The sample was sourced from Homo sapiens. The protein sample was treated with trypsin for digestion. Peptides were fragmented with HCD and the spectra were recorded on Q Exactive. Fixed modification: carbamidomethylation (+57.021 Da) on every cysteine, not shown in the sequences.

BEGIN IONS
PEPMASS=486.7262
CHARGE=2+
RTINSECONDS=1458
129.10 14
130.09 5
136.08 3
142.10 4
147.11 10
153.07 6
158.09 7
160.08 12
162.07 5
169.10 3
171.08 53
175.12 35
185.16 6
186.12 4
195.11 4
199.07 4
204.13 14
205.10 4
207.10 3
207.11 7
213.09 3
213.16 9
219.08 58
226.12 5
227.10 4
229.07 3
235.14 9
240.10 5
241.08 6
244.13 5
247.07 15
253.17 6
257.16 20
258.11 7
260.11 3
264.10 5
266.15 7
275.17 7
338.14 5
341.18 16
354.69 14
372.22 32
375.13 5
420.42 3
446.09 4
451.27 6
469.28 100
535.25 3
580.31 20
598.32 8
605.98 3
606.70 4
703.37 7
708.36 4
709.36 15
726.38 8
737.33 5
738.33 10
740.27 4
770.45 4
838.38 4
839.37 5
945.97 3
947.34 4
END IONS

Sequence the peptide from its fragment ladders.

Precursor m/z 486.7262, charge 2+, neutral mass 971.438 Da.

Take water plus a proton (19.018) as the start and read the y series from the C-terminus:
y1 147.11: +128.09 = K
y2 204.13: +57.02 = G
y3 275.17: +71.04 = A
y4 372.22: +97.05 = P
y5 469.28: +97.06 = P
y6 598.32: +129.04 = E
y7 726.38: +128.06 = Q
Subtract the last y ion from the whole peptide (MH+): 246.07 = a gap that fits D + M (order open)

Beginning at a proton (1.007), read the b ions from the N-terminus:
b2 247.07: +246.06 = a gap that fits D + M (order open)
b3 375.13: +128.06 = Q

Reading, N- to C-terminus: {246.06}QEPPAGK (unresolved stretches are given as masses).

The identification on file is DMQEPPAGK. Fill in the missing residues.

DM weighs 246.067, for the gap of 246.06.
The peptide's calculated mass is 971.438 Da.

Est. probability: 99%
Peaks accounted for:
  469.28 y5
  219.08 a2
  372.22 y4
  257.16 y3-H2O
  580.31 y6-H2O
  247.07 b2
  709.36 y7-NH3
  204.13 y2
  354.69 y7-H2O^2
  129.10 y1-H2O
  147.11 y1
  235.14 y5^2
  598.32 y6
  726.38 y7
  266.15 internal PPA
  275.17 y3
  258.11 internal QE
  240.10 internal QE-H2O
  226.12 internal PAG
  130.09 y1-NH3
  375.13 b3
  186.12 y2-H2O
  708.36 y7-H2O
  195.11 internal PP
  227.10 internal EP
  260.11 internal MQ
  229.07 b2-H2O
  169.10 internal PA